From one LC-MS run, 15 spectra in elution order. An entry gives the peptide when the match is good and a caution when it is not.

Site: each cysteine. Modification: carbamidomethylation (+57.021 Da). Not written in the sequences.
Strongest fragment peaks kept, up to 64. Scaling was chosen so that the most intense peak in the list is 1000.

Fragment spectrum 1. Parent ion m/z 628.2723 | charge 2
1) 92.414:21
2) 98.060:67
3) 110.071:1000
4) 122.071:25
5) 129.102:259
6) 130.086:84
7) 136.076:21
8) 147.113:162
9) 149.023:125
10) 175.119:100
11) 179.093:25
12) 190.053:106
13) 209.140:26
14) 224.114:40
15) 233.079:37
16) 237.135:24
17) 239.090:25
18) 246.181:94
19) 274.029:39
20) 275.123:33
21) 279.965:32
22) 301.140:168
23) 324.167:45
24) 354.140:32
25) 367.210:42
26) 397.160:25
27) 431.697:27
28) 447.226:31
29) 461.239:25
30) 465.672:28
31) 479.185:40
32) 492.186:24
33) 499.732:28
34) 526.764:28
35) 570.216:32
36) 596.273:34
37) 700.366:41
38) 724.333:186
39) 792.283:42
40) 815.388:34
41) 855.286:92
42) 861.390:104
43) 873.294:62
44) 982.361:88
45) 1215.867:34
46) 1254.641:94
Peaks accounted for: immonium H (110.071), y1-H2O+ (129.102), y1-NH3+ (130.086), y1+ (147.113), b1+ (190.053), HV-CO internal (209.140), HV internal (237.135), y2+ (246.181), SHV internal (324.167), HDT internal (354.140), b4-CH4SO+ (492.186), precursor-CH4SO++ (596.273), y6+ (700.366), y7+ (815.388), b7-H2O+ (855.286)
Best candidate: [Acetyl]-M[Oxidation]NHDTESHVK
Estimated probability: 0.99

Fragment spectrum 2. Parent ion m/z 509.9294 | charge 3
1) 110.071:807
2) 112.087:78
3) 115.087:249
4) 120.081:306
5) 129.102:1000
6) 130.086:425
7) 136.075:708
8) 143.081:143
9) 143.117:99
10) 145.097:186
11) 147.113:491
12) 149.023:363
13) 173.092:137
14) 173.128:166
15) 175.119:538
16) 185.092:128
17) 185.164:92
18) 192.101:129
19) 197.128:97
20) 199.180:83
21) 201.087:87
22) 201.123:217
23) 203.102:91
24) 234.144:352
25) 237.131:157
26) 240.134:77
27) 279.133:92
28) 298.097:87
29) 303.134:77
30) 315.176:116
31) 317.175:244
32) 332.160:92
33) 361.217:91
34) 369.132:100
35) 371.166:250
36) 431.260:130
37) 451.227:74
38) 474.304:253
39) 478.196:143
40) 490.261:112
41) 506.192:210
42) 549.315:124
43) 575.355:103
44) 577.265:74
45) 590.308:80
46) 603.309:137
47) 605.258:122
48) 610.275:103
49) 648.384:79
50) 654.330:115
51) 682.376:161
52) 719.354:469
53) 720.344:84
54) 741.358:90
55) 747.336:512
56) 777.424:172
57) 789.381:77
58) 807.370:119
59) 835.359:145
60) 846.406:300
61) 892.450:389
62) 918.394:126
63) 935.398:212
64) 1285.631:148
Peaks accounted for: immonium H (110.071), a2+ (115.087), immonium F (120.081), y1-H2O+ (129.102), y1-NH3+ (130.086), b2+ (143.081), y1+ (147.113), y2+ (234.144), HCA internal (369.132), HCAH internal (506.192), b6+ (610.275), y6+ (682.376), b7+ (747.336), b8+ (846.406)
Best candidate: AAVHCAHVFTTVSK
Estimated probability: 0.90

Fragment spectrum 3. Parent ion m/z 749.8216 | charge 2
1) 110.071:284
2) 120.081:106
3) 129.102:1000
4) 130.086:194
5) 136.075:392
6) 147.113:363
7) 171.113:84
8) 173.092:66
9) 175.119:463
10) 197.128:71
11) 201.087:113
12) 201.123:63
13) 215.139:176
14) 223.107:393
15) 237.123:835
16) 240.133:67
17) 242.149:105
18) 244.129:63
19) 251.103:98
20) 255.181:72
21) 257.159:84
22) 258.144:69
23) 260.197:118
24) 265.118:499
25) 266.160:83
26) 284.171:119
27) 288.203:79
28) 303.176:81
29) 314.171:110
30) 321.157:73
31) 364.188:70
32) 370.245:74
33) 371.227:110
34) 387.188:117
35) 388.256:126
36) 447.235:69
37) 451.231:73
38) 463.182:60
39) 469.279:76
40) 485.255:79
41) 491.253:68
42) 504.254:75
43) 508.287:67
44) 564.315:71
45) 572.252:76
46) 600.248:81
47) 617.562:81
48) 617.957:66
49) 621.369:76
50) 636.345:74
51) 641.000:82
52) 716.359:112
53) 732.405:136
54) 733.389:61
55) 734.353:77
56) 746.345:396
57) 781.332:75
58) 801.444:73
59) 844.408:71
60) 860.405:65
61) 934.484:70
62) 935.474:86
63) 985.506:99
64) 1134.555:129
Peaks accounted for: immonium H (110.071), y1-H2O+ (129.102), y1-NH3+ (130.086), immonium Y (136.075), y1+ (147.113), a2+ (223.107), b2+ (251.103), y2-H2O+ (266.160), y2+ (284.171), y3+ (447.235), PSDY internal (463.182), y10-H2O++ (572.252), y6+ (746.345)
Best candidate: SYSSDNVPSDYHK
Estimated probability: 0.90
Probable second peptide in the scan: TYVAETSDDKLQK (2+), giving b2+ (265.118), b3+ (364.188), y3+ (388.256), y8+ (934.484), y10+ (1134.555)

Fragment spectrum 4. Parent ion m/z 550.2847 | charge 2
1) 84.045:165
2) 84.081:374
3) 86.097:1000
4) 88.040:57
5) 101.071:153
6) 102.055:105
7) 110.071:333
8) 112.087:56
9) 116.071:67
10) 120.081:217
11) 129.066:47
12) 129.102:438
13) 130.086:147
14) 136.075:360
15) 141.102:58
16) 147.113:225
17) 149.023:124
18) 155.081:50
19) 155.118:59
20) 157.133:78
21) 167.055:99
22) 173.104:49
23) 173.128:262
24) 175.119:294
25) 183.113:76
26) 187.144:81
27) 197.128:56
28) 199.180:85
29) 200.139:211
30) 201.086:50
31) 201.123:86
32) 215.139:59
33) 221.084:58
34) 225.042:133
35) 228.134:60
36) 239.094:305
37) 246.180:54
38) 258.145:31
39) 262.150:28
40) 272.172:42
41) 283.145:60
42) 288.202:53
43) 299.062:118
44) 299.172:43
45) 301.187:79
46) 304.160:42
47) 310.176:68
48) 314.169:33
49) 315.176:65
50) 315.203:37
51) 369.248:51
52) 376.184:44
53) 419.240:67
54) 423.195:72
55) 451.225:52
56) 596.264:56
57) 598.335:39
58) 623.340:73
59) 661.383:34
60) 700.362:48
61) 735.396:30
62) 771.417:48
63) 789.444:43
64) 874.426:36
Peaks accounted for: immonium Q-NH3 (84.045), immonium K-NH3 (84.081), immonium Q (101.071), immonium R-NH3 (112.087), immonium F (120.081), immonium Y (136.075), y1+ (175.119), a2+ (283.145), y3+ (419.240), y5+ (661.383), y6+ (789.444)
Best candidate: YFQNKPFR
Estimated probability: 0.70

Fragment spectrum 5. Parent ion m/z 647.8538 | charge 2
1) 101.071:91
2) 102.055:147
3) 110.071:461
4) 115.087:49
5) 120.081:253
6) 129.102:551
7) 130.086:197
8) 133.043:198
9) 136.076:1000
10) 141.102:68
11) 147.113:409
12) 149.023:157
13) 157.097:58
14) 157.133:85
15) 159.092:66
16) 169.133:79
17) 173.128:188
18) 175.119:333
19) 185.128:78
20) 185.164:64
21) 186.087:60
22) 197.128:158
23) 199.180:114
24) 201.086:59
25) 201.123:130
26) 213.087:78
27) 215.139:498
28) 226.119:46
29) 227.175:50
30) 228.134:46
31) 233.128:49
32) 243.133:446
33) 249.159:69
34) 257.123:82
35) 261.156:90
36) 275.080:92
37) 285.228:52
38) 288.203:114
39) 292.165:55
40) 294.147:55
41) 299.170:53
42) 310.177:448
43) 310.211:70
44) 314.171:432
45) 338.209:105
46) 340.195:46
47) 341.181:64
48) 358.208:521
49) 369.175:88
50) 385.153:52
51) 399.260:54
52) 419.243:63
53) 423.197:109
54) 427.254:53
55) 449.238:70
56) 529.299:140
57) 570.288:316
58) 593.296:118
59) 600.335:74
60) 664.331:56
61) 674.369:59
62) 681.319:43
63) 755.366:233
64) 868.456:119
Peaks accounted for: immonium Q (101.071), immonium E (102.055), y1-H2O+ (129.102), y1-NH3+ (130.086), y1+ (147.113), a2+ (215.139), b2+ (243.133), y2+ (261.156), IGQ internal (299.170), b3+ (314.171), y3-H2O+ (340.195), y3-NH3+ (341.181), y3+ (358.208), a4+ (399.260), b4+ (427.254), y5+ (570.288), y6-NH3+ (681.319), y7+ (755.366), y8+ (868.456)
Best candidate: IEALIGQPDPNK
Estimated probability: 0.99

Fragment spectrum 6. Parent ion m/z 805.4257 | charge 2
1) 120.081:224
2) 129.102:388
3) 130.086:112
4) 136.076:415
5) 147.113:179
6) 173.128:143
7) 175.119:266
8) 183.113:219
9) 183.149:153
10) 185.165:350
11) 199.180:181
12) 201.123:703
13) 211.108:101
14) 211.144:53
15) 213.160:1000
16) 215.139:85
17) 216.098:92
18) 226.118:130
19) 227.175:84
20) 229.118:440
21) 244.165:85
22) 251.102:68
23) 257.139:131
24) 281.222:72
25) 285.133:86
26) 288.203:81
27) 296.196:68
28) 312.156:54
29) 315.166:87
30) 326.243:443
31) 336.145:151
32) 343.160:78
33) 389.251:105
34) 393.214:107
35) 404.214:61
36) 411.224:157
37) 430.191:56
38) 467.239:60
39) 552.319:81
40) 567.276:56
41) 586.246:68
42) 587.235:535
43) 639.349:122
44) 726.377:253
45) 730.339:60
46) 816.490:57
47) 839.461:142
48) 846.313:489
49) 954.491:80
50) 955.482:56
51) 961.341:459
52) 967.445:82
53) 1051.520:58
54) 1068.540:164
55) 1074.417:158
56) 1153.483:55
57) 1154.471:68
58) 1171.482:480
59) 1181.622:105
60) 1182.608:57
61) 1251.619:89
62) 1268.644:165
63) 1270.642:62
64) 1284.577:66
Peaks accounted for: y1-H2O+ (129.102), y1-NH3+ (130.086), immonium Y (136.076), y1+ (147.113), a2+ (201.123), b2-H2O+ (211.108), b2+ (229.118), SLN internal (315.166), LND internal (343.160), y3+ (389.251), b4-H2O+ (411.224), SLND internal (430.191), y4+ (552.319), y5+ (639.349), y6+ (726.377), y7+ (839.461), y8+ (954.491), y9-NH3+ (1051.520), y9+ (1068.540), y10+ (1181.622), y11-NH3+ (1251.619), y11+ (1268.644)
Best candidate: EVISLNDLSSYNKK
Estimated probability: 0.99
Probable second peptide in the scan: VILIPIDGSDHCDR (2+), giving y1+ (175.119), b2+ (213.160), b3+ (326.243), y4+ (587.235), y7+ (846.313), y8+ (961.341), y10+ (1171.482)

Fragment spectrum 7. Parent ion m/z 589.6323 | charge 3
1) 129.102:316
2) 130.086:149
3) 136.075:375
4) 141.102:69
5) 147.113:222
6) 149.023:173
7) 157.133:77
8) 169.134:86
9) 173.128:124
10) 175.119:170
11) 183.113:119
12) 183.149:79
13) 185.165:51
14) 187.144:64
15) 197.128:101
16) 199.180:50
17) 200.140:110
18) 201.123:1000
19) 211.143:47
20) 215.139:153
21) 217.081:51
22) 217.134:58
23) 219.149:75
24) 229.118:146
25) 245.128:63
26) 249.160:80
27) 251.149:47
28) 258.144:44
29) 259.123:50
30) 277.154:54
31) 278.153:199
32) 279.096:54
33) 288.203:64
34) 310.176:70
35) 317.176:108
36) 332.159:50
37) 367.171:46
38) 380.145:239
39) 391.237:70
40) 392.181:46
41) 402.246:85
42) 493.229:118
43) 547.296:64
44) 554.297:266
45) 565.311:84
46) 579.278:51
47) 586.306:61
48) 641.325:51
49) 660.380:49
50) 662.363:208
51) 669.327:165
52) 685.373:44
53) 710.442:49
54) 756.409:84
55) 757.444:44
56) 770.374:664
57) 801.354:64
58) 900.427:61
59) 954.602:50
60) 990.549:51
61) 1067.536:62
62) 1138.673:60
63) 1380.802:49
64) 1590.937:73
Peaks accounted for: immonium Y (136.075), y1+ (175.119), b3+ (367.171), y4+ (402.246), y5+ (565.311), y6+ (662.363)
Best candidate: TQHFYDVLTPYAVGR
Estimated probability: 0.90

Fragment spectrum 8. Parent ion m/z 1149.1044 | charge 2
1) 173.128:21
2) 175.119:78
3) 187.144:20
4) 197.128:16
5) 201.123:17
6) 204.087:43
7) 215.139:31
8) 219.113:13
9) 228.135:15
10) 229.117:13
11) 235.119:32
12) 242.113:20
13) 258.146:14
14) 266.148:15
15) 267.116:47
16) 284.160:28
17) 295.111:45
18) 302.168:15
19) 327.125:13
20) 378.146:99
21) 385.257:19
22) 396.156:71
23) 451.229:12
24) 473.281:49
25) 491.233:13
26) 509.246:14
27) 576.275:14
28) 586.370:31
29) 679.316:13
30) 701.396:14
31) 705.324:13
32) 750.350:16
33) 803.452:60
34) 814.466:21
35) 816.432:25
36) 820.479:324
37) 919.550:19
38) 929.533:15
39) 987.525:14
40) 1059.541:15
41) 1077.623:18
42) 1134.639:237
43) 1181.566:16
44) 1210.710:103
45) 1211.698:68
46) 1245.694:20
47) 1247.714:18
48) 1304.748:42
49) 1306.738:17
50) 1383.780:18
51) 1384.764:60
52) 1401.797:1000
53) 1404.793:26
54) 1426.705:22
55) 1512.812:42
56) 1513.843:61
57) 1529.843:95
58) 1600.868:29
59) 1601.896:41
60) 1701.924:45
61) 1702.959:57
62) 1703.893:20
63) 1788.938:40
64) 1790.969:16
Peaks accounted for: LS-CO internal (173.128), y1+ (175.119), TL-CO internal (187.144), VP internal (197.128), LS internal (201.123), TL internal (215.139), GIG internal (228.135), PH internal (235.119), GTV internal (258.146), a2+ (267.116), TLS-H2O internal (284.160), b2+ (295.111), TLS internal (302.168), b3-H2O+ (378.146), b3+ (396.156), y4+ (473.281), b4-H2O+ (491.233), b4+ (509.246), y5+ (586.370), b6-H2O+ (679.316), y14++ (701.396), b7-H2O+ (750.350), y7-NH3+ (803.452), y7+ (820.479), y8+ (919.550), y10+ (1077.623), y11+ (1134.639), y12+ (1247.714), y13+ (1304.748), y14-H2O+ (1383.780), y14-NH3+ (1384.764), y14+ (1401.797), y15-NH3+ (1512.812), y15+ (1529.843), y16+ (1600.868), y17+ (1701.924), y18+ (1788.938)
Best candidate: YMTLSTAQPGIGGTVPHLGIQR
Estimated probability: 0.99

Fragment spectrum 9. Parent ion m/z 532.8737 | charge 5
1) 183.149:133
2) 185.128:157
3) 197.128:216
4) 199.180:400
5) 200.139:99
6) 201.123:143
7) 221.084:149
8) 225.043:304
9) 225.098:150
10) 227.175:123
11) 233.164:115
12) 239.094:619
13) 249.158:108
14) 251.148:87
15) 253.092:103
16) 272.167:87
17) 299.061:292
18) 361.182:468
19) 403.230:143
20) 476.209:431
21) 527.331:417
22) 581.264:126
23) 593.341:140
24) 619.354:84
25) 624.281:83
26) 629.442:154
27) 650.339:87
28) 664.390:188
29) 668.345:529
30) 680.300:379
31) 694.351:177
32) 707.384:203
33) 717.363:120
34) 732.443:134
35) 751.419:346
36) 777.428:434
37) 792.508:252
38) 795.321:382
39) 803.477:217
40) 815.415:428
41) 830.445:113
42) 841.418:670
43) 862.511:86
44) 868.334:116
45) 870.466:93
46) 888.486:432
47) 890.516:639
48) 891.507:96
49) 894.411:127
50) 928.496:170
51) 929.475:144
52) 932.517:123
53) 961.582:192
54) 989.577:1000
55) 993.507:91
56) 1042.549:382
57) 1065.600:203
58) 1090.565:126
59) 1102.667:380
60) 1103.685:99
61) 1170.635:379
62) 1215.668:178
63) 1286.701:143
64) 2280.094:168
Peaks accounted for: b2+ (185.128), y3+ (403.230), y5-H2O+ (650.339), y5+ (668.345), y6+ (815.415), y7+ (928.496), y8+ (1042.549), y9+ (1170.635), y19+ (2280.094)
Best candidate: AIPVAVDHSNEDEIKNLFHQIDR
Estimated probability: 0.90
Probable second peptide in the scan: TPLHIGLIADLVHSHPAALR (4+), giving y5+ (527.331), b6+ (619.354), y6+ (664.390), b7+ (732.443), y7+ (751.419), y12+ (1286.701)

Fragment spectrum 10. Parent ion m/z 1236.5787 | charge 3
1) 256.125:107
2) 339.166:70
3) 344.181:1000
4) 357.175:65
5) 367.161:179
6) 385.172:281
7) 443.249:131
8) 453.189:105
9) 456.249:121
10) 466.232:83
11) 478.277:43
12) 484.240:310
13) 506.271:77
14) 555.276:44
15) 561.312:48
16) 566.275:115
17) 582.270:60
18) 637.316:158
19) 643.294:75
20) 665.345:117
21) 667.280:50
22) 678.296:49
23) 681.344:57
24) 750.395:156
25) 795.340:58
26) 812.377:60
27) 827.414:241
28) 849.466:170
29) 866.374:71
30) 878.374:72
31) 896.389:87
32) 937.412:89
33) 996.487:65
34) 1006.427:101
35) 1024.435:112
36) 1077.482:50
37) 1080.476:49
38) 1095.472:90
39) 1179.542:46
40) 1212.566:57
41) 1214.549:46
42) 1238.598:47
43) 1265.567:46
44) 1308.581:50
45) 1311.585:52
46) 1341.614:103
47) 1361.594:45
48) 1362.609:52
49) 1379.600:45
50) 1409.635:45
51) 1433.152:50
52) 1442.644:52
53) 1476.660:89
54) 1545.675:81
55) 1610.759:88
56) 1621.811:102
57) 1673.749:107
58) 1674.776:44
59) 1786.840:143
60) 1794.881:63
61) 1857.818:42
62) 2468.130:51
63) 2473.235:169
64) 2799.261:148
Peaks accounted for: y3+ (344.181), PGTE internal (385.172), y4+ (443.249), PSHM internal (453.189), a5+ (478.277), PGTEV internal (484.240), b5+ (506.271), PSHML internal (566.275), b6+ (637.316), PSHMLV internal (665.345), b7+ (750.395), y8+ (827.414), b8+ (849.466), b9+ (996.487), b11+ (1212.566), b12+ (1341.614), b15+ (1673.749), b16+ (1786.840)
Best candidate: IAPSHMLVM[Oxidation]TDEGFQIAGAAEGGGHSAASAPGTEVPVE
Estimated probability: 0.90

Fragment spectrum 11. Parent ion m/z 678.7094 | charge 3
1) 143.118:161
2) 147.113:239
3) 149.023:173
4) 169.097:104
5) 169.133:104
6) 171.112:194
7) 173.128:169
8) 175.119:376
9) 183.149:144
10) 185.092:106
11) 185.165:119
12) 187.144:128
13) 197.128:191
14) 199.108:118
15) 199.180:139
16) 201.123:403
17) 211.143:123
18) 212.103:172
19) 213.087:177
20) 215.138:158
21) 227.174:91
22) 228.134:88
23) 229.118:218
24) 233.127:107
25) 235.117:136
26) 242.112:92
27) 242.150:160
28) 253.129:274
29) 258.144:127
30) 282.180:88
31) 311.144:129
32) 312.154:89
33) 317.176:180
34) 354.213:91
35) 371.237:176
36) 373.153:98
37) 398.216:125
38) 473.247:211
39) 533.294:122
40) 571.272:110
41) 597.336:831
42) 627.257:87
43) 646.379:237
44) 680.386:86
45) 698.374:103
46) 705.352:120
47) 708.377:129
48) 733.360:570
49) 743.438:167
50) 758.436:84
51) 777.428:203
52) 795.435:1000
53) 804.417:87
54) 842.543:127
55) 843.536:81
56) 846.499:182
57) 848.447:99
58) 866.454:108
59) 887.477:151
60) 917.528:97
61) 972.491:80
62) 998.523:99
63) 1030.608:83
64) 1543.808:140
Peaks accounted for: b2+ (169.097), y1+ (175.119), b3+ (282.180), y3-NH3+ (354.213), y3+ (371.237), y7++ (398.216), y5+ (597.336), y6+ (698.374), y7-H2O+ (777.428), y7+ (795.435), b9-H2O+ (866.454)
Best candidate: APLITETASLELPTPEPVR
Estimated probability: 0.90

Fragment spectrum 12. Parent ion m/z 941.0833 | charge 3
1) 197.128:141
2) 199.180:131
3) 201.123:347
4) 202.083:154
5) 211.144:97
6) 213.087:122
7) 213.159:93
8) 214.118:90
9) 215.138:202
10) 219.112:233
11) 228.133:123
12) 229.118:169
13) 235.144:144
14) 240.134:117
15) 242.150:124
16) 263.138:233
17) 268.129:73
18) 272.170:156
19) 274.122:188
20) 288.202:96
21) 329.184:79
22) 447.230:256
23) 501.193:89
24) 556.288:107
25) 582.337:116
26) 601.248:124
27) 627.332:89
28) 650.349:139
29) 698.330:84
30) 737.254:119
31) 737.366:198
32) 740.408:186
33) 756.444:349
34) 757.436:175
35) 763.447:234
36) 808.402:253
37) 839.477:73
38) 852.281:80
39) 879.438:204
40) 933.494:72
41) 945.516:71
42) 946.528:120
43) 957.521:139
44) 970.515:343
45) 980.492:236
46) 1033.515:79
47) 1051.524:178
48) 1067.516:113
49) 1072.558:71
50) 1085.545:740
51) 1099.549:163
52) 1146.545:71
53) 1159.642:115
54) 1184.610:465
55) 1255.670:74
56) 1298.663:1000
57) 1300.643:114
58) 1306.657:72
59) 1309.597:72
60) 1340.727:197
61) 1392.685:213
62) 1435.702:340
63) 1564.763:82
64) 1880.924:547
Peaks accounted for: b2+ (213.087), y3+ (447.230), b6+ (737.254), y6+ (756.444), b7+ (852.281), y11+ (1340.727)
Best candidate: DPSCNYDYTSYDPSTWLPLVHYK
Estimated probability: 0.90

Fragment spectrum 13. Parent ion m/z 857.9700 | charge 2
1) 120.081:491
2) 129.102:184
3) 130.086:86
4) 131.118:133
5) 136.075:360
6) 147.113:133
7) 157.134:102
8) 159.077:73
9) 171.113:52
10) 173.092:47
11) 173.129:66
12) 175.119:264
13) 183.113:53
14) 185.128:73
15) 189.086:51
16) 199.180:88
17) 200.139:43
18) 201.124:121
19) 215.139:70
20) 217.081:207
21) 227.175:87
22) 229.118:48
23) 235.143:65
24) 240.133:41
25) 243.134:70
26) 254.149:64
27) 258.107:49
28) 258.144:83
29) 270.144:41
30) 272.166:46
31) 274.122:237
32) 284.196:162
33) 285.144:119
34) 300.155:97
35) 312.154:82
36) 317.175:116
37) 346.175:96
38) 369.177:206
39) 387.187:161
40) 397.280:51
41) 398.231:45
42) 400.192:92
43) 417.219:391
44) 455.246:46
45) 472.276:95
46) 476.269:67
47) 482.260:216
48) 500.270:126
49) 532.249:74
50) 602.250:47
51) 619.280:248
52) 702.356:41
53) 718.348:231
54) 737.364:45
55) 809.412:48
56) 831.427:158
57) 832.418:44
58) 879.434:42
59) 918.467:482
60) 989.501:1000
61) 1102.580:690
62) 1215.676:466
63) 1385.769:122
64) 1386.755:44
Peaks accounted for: LA-CO internal (157.134), AS internal (159.077), LG internal (171.113), SL-CO internal (173.129), y1+ (175.119), SL-H2O internal (183.113), LA internal (185.128), a2+ (189.086), LL-CO internal (199.180), SL internal (201.124), EL-CO internal (215.139), b2+ (217.081), LL internal (227.175), EL internal (243.134), LGL internal (284.196), ELG internal (300.155), b3-H2O+ (312.154), b4-H2O+ (369.177), b4+ (387.187), LGLL internal (397.280), y3-NH3+ (400.192), y3+ (417.219), a5+ (472.276), b5-H2O+ (482.260), b5+ (500.270), y4+ (532.249), y5-NH3+ (602.250), y5+ (619.280), y6+ (718.348), y7+ (831.427), y8+ (918.467), y9+ (989.501), y10+ (1102.580), y11+ (1215.676), y13+ (1385.769)
Best candidate: SELGLLLASLVSDNQR
Estimated probability: 0.99

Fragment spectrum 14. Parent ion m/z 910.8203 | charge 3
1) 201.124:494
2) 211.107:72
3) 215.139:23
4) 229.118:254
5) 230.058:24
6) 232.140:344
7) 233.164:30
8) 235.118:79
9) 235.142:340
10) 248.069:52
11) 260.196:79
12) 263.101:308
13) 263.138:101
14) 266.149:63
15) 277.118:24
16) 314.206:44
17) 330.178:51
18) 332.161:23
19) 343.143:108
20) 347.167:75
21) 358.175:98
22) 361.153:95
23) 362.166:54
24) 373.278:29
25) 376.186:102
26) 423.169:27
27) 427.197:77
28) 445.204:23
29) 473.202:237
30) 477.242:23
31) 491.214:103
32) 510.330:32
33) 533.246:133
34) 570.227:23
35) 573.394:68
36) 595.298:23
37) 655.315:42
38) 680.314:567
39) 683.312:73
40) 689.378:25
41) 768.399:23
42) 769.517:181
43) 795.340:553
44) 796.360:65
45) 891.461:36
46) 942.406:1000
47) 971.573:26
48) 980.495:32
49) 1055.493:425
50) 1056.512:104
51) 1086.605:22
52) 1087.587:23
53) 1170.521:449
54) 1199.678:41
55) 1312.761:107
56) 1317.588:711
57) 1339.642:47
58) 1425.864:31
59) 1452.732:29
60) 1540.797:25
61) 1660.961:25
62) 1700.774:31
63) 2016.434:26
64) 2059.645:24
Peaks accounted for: a2+ (235.142), y2+ (260.196), b2+ (263.138), y3+ (373.278), b3+ (423.169), y5+ (573.394), y7+ (769.517), y9+ (971.573), y10+ (1086.605), y11+ (1199.678), y12+ (1312.761), y13+ (1425.864)
Best candidate: YVCSLLGDYPHLLLDSDPVSLLLK
Estimated probability: 0.90

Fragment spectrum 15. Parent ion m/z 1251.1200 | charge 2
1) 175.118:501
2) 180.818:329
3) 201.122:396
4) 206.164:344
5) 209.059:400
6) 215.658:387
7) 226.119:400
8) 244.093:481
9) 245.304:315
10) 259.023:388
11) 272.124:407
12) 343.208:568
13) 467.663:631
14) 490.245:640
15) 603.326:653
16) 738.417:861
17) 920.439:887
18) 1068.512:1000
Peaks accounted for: y1+ (175.118), b3+ (272.124), y3+ (343.208), y4+ (490.245), y5+ (603.326)
Best candidate: GVDLDQLLDM[Oxidation]NLDQIAQLM[Oxidation]PAR
Estimated probability: 0.60

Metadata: The sample originates from Schistosoma mansoni. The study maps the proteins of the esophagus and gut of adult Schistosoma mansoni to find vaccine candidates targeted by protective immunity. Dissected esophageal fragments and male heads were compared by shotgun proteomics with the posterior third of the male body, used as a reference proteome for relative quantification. Sample details: material: male posterior third (back end); time: adult, 45 days after mouse infection; sex: male. The sample was digested using trypsin.